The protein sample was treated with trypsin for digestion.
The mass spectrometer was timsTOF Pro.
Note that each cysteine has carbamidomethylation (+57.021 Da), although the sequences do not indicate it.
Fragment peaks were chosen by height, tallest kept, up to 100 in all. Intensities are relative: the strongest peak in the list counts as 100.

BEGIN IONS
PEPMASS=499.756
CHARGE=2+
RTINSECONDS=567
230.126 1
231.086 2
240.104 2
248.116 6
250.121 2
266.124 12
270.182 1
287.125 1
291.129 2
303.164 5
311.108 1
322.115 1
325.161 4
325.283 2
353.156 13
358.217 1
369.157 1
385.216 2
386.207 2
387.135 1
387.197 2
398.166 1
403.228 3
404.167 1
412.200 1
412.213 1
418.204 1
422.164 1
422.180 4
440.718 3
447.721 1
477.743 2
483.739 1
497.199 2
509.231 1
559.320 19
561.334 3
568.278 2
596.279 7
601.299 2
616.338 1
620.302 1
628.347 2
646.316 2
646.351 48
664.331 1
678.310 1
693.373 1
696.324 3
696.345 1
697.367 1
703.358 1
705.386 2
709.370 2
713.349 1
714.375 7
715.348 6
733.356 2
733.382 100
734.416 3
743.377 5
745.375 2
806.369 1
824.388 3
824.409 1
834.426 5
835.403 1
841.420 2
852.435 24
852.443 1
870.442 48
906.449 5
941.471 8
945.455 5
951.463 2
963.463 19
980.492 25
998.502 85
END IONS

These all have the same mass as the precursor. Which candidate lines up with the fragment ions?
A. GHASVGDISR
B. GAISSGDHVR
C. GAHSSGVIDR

C, GAHSSGVIDR.

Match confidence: 99%
Annotated peaks: b6-H2O 2+ at 240.104, b3-H2O at 248.116, b3 at 266.124, internal-GVI at 270.182, a4 at 325.161, b4 at 353.156, y3-H2O at 385.216, y3-NH3 at 386.207, y3 at 403.228, b5-H2O at 422.180, y5 at 559.320, b7 at 596.279, y6 at 646.351, y7 at 733.382, b9 at 824.388, y8-H2O at 852.435, y8 at 870.442, y9 at 941.471, parent at 998.502